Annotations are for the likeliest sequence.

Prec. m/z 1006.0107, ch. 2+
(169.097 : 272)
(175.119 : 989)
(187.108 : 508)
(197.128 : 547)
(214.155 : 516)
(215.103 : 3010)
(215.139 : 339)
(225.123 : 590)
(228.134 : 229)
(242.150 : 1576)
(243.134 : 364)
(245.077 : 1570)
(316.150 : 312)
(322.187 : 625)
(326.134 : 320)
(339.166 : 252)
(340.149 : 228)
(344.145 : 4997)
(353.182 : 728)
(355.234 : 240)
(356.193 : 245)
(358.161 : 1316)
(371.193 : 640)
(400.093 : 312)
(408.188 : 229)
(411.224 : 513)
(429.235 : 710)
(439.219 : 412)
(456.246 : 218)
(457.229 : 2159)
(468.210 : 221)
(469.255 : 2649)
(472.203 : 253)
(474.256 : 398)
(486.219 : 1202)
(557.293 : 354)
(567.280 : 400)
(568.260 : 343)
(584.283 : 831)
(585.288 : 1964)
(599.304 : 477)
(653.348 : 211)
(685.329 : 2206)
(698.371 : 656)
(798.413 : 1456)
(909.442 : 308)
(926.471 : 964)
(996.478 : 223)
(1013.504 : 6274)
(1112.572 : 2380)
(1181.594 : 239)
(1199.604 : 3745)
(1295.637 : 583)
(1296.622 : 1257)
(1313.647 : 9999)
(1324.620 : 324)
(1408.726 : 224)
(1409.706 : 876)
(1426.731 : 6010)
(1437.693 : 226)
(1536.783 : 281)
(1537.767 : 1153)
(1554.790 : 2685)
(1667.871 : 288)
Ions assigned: 175.119 = y1 +R | 322.187 = y2 +F | 469.255 = y3 +F | 584.283 = y4 +D | 685.329 = y5 +T | 798.413 = y6 +I | 926.471 = y7 +Q | 1013.504 = y8 +S | 1112.572 = y9 +V | 1199.604 = y10 +S | 1313.647 = y11 +N | 1426.731 = y12 +I | 1554.790 = y13 +Q | 1667.871 = y14 +L | 215.103 = b2 +VD | 344.145 = b3 +E | 457.229 = b4 +L | 585.288 = b5 +Q | 698.371 = b6 +I | 909.442 = y7-NH3 | 996.478 = y8-NH3 | 1181.594 = y10-H2O | 1295.637 = y11-H2O | 1296.622 = y11-NH3 | 1408.726 = y12-H2O | 1536.783 = y13-H2O | 1537.767 = y13-NH3 | 326.134 = b3-H2O | 439.219 = b4-H2O | 567.280 = b5-H2O | 568.260 = b5-NH3 | 187.108 = a2 | 316.150 = a3 | 429.235 = a4 | 557.293 = a5 | 197.128 = internal IT-H2O | 214.155 = internal LQ-CO | 215.139 = internal IT | 225.123 = internal EL-H2O | 228.134 = internal IN | 242.150 = internal LQ | 243.134 = internal EL | 245.077 = internal DE | 340.149 = internal DEL-H2O | 353.182 = internal ELQ-H2O | 355.234 = internal LQI | 356.193 = internal QIN | 358.161 = internal DEL | 371.193 = internal ELQ | 486.219 = internal DELQ
Assignment: VDELQINSVSQITDFFR (prob. 0.99)
PTMs: none | Calculated monoisotopic mass: 2010.0058 Da | Precursor mass error: +0.5 ppm | Matched intensity: 94% | Bonds covered: 15 of 16 | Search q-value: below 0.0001 | Protein: UDP-glucose:glycoprotein glucosyltransferase, putative (EHI_015280, C4M0W6) | Species: Entamoeba histolytica

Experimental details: The sample is from Entamoeba histolytica HM-1:IMSS. Proteins were proteolysed with trypsin. Measurements were performed with Orbitrap Fusion Lumos as the instrument.